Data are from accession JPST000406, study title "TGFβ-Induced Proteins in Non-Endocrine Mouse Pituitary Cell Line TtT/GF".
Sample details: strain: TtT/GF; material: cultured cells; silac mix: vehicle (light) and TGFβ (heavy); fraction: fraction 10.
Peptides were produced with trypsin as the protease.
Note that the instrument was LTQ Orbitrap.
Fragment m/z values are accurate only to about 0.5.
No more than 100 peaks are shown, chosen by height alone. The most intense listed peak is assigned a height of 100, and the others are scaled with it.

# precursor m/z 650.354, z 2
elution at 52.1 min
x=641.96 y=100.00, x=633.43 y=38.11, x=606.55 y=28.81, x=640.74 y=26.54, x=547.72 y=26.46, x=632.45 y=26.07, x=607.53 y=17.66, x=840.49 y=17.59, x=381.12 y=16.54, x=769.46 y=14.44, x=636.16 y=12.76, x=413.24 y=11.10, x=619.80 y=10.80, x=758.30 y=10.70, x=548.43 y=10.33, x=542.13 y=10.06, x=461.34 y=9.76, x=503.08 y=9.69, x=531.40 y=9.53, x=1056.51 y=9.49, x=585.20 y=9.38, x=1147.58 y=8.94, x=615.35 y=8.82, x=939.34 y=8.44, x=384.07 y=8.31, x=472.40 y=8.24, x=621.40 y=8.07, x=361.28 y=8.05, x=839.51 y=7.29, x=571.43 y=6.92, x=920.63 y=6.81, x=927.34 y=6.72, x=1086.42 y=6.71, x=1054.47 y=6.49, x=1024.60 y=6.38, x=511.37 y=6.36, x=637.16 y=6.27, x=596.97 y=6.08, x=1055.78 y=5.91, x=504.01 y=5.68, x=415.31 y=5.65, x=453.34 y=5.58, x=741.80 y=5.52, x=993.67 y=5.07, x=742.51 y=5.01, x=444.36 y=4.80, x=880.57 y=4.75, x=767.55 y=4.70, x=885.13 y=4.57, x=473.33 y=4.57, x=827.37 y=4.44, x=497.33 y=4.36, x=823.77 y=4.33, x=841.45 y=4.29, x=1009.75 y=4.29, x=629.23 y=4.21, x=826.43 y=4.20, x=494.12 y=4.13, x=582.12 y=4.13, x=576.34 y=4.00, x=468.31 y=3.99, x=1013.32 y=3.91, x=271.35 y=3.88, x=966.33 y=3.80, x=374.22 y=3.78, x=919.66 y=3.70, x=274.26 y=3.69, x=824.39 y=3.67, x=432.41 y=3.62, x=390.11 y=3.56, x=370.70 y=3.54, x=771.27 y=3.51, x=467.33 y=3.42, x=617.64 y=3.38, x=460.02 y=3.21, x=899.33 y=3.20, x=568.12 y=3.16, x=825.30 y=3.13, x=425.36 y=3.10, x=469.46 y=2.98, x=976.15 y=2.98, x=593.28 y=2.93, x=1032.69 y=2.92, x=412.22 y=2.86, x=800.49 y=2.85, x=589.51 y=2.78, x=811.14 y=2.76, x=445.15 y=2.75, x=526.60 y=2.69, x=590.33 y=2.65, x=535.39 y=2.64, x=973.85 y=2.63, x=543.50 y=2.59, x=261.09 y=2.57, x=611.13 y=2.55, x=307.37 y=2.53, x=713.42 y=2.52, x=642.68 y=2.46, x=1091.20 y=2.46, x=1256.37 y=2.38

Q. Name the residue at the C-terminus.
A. Lysine, K.

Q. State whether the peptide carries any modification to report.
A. Yes, the peptide is modified: a heavy SILAC label on K12.

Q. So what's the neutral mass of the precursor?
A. Computed: 1298.693 Da. Method: (m/z − 1.00728) × 2.

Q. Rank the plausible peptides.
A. VNFVAGAVEPYK(+6.02) (confidence 98%)

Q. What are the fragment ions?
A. y8 840.49, y7 769.46, y3 413.24, b8 758.30, y4 542.13, y9-H2O++ 461.34, b5 531.40, b11 1147.58, y9 939.34, b3 361.28, y8 13C 841.45

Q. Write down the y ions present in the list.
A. y3, y4, y7, y8 and y9.

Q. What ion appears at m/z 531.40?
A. m/z: 531.40 | Ion: b5 | Description: the first 5 residues (VNFVA), charge 1+